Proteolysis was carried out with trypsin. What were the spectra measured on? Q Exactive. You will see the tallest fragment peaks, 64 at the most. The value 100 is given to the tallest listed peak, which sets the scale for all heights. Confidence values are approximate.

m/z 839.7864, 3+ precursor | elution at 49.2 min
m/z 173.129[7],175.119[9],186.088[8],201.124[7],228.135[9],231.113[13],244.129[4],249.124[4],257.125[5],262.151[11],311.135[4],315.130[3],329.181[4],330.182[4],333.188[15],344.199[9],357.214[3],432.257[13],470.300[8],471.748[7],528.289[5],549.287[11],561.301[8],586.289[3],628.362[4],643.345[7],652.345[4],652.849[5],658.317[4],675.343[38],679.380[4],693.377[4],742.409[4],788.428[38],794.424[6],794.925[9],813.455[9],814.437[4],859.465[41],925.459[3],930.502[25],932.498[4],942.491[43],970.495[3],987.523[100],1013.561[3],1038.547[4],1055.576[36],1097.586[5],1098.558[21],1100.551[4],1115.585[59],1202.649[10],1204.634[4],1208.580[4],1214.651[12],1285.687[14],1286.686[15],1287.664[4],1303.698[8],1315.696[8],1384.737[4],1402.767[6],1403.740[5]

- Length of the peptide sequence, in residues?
  A total of 24 residues.

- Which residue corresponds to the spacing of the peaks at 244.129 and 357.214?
  The gap comes to 113.085. The residue that fits is leucine or isoleucine (L/I), residue mass 113.084.

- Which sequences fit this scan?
  KDLLSANAEIFTVQGAALNEVASR (99%)

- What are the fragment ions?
  173.129 [int(LS-CO)] | 175.119 [y(1)] | 186.088 [int(AN)] | 201.124 [int(LS)] | 228.135 [int(VQ)] | 231.113 [int(FT-H2O)] | 244.129 [b(2)] | 249.124 [int(FT)] | 257.125 [int(ANA)] | 262.151 [y(2)] | 315.130 [int(NAE)] | 329.181 [int(TVQ)] | 333.188 [y(3)] | 357.214 [b(3)] | 432.257 [y(4)] | 470.300 [b(4)] | 471.748 [b(9)++] | 528.289 [b(10)++] | 549.287 [y(11)-H2O++] | 561.301 [y(5)] | 628.362 [b(6)] | 643.345 [b(12)-H2O++] | 652.345 [b(12)++] | 652.849 [b(12)++ isotope] | 658.317 [y(6)-NH3] | 675.343 [y(6)] | 693.377 [b(13)-NH3++] | 742.409 [b(7)] | 788.428 [y(7)] | 794.424 [b(15)++] | 794.925 [b(15)++ isotope] | 813.455 [b(8)] | 859.465 [y(8)] | 925.459 [b(9)-NH3] | 930.502 [y(9)] | 942.491 [b(9)] | 970.495 [y(10)-NH3] | 987.523 [y(10)] | 1038.547 [b(10)-NH3] | 1055.576 [b(10)] | 1098.558 [y(11)-NH3] | 1115.585 [y(11)] | 1202.649 [b(11)] | 1214.651 [y(12)] | 1285.687 [b(12)-H2O] | 1286.686 [b(12)-H2O isotope] | 1303.698 [b(12)] | 1315.696 [y(13)] | 1384.737 [b(13)-H2O] | 1402.767 [b(13)]

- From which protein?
  Malate dehydrogenase (mdh, A0A2S8IG79, Burkholderia cepacia), residues 100 to 123 (shared; other genes: 1).

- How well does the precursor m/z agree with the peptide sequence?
  +5.5 ppm, based on a calculated m/z of 839.7818.

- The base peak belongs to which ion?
  Peak at m/z 987.523, assigned y(10): the last 10 residues (GAALNEVASR), charge 1+.